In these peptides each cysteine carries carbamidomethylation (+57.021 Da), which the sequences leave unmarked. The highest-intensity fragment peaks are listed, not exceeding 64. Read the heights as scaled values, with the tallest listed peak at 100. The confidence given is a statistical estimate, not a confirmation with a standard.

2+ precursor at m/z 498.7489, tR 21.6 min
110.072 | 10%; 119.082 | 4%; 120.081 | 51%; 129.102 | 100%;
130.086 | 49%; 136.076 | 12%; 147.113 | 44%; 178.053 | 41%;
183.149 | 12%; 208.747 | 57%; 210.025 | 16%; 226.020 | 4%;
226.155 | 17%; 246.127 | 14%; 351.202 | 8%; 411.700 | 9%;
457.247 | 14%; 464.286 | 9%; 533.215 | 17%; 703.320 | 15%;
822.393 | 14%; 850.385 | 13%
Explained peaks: 147.113 is y1 +K, 351.202 is y3 +GF, 464.286 is y4 +L, 533.215 is b4, 703.320 is b6 +LG, 850.385 is b7 +F, 129.102 is y1-H2O, 130.086 is y1-NH3, 822.393 is a7, 120.081 is imm(F)
Shortlist:
* TCRDLGFK: 99%
PTMs: only the fixed ones
Elemental formula: C42H69N13O13S
Calculated monoisotopic mass: 995.4859 Da
Error: -2.6 ppm
Backbone bonds with an ion: 4 of 7
Measured neutral mass: 995.483 Da

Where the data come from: The origin of the sample is Macrostomum lignano. Digested with trypsin. MS instrument: Q Exactive | fragmentation: HCD.